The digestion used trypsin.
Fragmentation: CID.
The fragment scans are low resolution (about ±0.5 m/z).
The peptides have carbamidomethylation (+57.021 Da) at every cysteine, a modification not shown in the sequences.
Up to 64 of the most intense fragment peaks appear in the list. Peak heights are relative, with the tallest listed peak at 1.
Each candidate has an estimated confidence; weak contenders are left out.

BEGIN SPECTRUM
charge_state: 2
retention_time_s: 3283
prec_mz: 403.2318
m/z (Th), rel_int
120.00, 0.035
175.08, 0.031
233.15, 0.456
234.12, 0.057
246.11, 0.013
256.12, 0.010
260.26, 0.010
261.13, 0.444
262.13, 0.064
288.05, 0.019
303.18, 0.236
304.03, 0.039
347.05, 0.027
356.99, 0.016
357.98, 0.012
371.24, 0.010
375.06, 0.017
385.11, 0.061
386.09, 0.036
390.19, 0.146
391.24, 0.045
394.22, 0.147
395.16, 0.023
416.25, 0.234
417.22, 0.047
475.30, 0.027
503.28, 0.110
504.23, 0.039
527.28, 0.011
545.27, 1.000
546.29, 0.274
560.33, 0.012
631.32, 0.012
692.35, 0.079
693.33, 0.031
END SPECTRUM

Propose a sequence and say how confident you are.
LFELGAR
Posterior probability: 99%
Lower-ranked matches: -

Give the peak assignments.
immonium F 120.00; y1 175.08; a2 233.15; y2 246.11; b2 261.13; y3 303.18; b3 390.19; b3 M+1 391.24; parent-H2O++ 394.22; y4 416.25; y4 M+1 417.22; a4 475.30; b4 503.28; b4 M+1 504.23; y5-H2O 527.28; y5 545.27; y5 M+1 546.29; b5 560.33; b6 631.32; y6 692.35; y6 M+1 693.33

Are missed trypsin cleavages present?
No missed sites.

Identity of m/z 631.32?
The m/z 631.32 peak is b6, meaning the first 6 residues (LFELGA), charge 1+.

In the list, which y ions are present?
y1, y2, y3, y4, y5 and y6.

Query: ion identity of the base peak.
The m/z 545.27 peak is y5, meaning the last 5 residues (ELGAR), charge 1+.